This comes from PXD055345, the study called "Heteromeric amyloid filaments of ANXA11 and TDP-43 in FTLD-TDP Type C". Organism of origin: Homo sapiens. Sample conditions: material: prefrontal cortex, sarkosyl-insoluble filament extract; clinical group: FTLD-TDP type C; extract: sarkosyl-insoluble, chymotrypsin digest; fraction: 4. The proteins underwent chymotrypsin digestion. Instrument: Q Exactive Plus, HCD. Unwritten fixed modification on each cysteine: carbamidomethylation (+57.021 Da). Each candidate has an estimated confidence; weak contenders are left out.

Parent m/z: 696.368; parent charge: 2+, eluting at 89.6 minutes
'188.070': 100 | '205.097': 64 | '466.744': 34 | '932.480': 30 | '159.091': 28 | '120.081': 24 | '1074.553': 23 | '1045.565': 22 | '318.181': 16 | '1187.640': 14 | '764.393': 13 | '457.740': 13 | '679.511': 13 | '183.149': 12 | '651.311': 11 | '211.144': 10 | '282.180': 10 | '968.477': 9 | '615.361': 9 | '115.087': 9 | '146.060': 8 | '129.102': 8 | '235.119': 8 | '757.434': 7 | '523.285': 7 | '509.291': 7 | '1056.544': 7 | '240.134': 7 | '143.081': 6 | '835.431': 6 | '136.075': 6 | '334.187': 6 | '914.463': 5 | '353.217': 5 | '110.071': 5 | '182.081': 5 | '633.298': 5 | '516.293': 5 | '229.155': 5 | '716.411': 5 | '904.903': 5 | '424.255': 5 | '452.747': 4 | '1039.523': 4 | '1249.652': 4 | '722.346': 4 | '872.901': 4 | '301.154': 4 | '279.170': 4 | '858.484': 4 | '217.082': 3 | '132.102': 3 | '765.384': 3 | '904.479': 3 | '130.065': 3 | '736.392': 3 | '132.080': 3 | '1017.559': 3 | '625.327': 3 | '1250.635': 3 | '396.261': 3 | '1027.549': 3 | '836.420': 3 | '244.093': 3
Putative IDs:
* AAPLAPHVTSEIW: 99%
Molecular formula: C65H98N16O18; Theoretical neutral mass: 1390.7245 Da; Bond coverage: 8 of 12; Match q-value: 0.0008; Protein match: Leucine--tRNA ligase, mitochondrial (LARS2, Q15031); Organism: Homo sapiens
Fragment matches: immonium H 110.071, a2 115.087, b2 143.081, immonium W 159.091, y1 205.097, b3 240.134, int APL 282.180, y2 318.181, int PHV 334.187, b4 353.217, a5 396.261, b5 424.255, int PLAPH 516.293, int PLAPHV 615.361, y11++ 625.327, int PHVTSE 651.311, b8 757.434, b9 858.484, y8 968.477, y9 1039.523, b11-H2O 1056.544, b11 1074.553, b12 1187.640, y11 1249.652